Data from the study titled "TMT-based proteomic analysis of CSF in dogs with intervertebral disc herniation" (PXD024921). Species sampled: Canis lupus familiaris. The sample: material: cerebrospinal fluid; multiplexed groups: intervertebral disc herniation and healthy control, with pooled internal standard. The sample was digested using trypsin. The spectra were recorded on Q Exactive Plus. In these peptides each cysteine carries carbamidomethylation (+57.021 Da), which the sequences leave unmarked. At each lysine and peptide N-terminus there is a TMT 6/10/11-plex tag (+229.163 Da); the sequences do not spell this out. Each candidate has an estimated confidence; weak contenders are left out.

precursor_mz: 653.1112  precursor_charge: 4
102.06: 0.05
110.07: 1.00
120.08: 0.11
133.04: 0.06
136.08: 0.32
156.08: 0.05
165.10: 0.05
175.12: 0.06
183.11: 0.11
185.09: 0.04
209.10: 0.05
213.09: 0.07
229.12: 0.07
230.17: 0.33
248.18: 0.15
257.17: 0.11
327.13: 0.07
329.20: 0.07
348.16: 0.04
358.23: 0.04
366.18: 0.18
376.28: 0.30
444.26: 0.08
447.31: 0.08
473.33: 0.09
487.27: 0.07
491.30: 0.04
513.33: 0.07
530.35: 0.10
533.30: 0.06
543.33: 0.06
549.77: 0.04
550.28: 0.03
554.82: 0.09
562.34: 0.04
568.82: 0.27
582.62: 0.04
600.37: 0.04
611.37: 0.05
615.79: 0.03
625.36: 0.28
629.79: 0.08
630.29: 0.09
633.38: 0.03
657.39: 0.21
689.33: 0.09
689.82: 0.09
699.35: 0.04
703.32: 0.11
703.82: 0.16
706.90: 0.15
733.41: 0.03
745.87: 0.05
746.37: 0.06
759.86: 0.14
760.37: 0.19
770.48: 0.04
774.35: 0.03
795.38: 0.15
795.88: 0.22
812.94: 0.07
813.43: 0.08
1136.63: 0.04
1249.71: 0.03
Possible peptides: {"KEYEGAIYPDNTIGSHK": "99%"}
Molecular formula: C109[13C]12H188N25[15N]3O35 | Theoretical neutral mass: 2608.4106 Da | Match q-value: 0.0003 | Observed mass: 2608.416 Da
Fragment annotation:
- 102.06: imm(E)
- 110.07: imm(H)
- 136.08: imm(Y)
- 185.09: internal PD-28
- 213.09: internal PD
- 230.17: cleaved tag
- 257.17: y(2)^2
- 327.13: internal PDN
- 329.20: y(4)^2
- 376.28: y(1)
- 513.33: y(2)
- 533.30: b(5)^2
- 568.82: b(6)^2
- 600.37: y(3)
- 625.36: b(7)^2
- 657.39: y(4)
- 706.90: b(8)^2
- 812.94: b(10)^2
- 813.43: b(10)^2 13C
- 1136.63: b(6)
- 1249.71: b(7)